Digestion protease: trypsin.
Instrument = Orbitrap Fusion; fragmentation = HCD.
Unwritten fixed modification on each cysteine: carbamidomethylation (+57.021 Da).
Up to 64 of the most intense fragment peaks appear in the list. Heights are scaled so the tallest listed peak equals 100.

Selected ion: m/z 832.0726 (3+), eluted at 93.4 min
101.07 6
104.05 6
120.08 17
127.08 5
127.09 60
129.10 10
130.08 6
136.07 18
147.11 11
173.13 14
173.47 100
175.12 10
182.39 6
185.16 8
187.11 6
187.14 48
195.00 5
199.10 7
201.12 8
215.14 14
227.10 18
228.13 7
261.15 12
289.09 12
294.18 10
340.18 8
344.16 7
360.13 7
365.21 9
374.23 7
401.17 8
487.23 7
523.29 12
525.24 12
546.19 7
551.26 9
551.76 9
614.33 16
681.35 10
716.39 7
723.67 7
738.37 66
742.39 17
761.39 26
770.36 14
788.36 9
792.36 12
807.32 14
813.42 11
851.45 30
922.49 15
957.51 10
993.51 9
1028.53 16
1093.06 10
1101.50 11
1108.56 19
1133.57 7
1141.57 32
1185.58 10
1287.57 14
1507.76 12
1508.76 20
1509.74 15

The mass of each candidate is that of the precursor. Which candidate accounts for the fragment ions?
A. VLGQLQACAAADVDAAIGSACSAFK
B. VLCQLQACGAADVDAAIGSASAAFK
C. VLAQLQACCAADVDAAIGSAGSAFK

VLCQLQACGAADVDAAIGSASAAFK, listed as B. Match counts for b and y ions: 4 for A, 15 for B and 3 for C.

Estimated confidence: 99%
Interpreted peaks:
738.37 → y(8)
851.45 → y(9)
761.39 → y(17)^2+
1108.56 → y(12)
742.39 → b(6)
120.08 → imm. F
614.33 → b(5)
922.49 → y(10)
1287.57 → b(12)
289.09 → internal ACG
523.29 → y(5)
1101.50 → b(10)
147.11 → y(1)
813.42 → b(7)
294.18 → y(2)
129.10 → y(1)-H2O
681.35 → y(7)
365.21 → y(3)
401.17 → internal ADVD
185.16 → a(2)
360.13 → internal QAC
130.08 → y(1)-NH3
101.07 → imm. Q